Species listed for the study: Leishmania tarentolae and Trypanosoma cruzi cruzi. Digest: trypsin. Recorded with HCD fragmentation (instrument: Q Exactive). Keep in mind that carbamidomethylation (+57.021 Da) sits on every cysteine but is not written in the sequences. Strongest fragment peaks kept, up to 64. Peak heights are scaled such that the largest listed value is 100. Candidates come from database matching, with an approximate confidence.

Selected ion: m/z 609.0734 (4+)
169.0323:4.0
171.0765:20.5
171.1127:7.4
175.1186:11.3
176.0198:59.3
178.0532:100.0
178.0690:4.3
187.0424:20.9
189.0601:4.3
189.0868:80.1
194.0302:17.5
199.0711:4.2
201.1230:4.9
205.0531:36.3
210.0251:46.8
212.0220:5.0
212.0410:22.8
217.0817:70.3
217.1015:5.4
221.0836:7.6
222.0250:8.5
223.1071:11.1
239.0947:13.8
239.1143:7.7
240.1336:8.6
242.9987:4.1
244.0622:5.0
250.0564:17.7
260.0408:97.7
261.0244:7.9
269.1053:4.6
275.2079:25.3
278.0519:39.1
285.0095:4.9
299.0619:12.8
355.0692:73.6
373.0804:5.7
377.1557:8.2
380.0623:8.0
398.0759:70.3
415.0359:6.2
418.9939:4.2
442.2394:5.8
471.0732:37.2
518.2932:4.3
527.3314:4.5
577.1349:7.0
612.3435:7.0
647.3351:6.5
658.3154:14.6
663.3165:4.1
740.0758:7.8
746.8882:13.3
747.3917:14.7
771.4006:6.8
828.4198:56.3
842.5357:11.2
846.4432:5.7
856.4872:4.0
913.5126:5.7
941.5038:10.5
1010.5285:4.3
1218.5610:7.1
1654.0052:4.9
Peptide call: SEVARDLGLSYTRPLQENEKK
Reliability: 0.90
Formula: C104H173N31O36 | Precursor mass error: -0.6 ppm | Matched intensity: 26% | Backbone bonds with an ion: 8 of 20 | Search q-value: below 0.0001 | Order taken from the database: S1-E2, V3-D6, S10-Q16, N18-E19
Ions assigned: y2 at 275.21; y4 at 518.29; y5 at 647.34; y12 2+ at 746.89; b2 at 217.08; b6 at 658.32; b7 at 771.40; b8 at 828.42; b9 at 941.50; b2-H2O at 199.07; b10-H2O at 1010.53; a2 at 189.09; a9 at 913.51; int. VARD at 442.24; y12 2+ 13C at 747.39